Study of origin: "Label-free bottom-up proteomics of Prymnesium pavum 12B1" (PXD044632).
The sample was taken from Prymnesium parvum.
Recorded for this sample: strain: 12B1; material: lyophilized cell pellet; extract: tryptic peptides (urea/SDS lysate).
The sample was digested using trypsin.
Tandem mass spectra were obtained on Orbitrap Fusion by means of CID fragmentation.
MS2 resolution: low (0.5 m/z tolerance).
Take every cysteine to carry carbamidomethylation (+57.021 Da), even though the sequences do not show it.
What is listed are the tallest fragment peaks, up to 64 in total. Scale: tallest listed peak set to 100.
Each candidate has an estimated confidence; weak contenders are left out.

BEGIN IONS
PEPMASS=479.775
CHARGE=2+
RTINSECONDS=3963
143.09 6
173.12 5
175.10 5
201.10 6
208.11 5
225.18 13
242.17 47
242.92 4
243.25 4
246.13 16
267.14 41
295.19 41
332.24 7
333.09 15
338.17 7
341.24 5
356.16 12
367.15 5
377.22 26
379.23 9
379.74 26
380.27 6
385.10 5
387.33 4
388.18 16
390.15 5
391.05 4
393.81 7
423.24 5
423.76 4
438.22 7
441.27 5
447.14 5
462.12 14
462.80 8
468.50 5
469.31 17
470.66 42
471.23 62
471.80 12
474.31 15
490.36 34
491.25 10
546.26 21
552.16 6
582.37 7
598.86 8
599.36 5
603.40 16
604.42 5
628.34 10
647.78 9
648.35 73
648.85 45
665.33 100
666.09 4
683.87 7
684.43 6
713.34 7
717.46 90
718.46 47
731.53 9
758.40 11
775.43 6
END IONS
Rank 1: LQNLLMAR
Certainty: 0.99
Formula: C41H75N13O11S; Explained intensity: 40%; Bonds covered: 7 of 7; Measured neutral mass: 957.535 Da; Order not shown by the fragments: none
Marked peaks: 175.10 y1 | 225.18 b2-NH3 | 242.17 b2 | 246.13 y2 | 338.17 b3-H2O | 356.16 b3 | 377.22 y3 | 423.24 y7 2+ | 441.27 a4 | 469.31 b4 | 471.23 prec-H2O 2+ | 490.36 y4 | 491.25 y4 13C | 582.37 b5 | 603.40 y5 | 604.42 y5 13C | 713.34 b6 | 717.46 y6 | 718.46 y6 13C